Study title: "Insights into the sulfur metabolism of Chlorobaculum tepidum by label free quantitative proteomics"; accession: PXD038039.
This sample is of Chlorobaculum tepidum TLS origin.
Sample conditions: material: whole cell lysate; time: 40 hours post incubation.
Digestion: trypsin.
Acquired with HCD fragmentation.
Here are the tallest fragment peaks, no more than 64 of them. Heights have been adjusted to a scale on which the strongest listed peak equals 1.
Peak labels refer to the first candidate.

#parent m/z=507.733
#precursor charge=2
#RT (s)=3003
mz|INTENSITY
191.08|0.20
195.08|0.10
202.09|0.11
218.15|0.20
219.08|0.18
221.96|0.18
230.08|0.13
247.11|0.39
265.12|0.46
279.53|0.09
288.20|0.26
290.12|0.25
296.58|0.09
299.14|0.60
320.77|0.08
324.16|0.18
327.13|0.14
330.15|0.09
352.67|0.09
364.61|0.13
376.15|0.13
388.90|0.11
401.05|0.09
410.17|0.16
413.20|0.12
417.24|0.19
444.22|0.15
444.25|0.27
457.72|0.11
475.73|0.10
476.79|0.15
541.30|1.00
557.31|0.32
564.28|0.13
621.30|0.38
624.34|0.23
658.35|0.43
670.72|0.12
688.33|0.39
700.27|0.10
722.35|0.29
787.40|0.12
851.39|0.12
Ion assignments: 218.15 = y2, 444.25 = y4, 541.30 = y5, 688.33 = y6, 851.39 = y7, 327.13 = b2, 624.34 = y6-CH4SO, 410.17 = b3-CH4SO, 299.14 = a2, 475.73 = prec-CH4SO 2+, 324.16 = internal-PPE
Sequence: YYM(ox)PPEAK
Confidence: 99%
Modifications: oxidation on M3 | Molecular formula: C47H67N9O14S | Calculated mass: 1013.4528 Da | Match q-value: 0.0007 | Taxon: Chlorobaculum tepidum | Measured neutral mass: 1013.451 Da
Probably co-isolated: EYTGM(ox)EIR, charge 2, m/z 507.73; its peaks: 288.20 = y2, 417.24 = y3, 564.28 = y4, 621.30 = y5, 722.35 = y6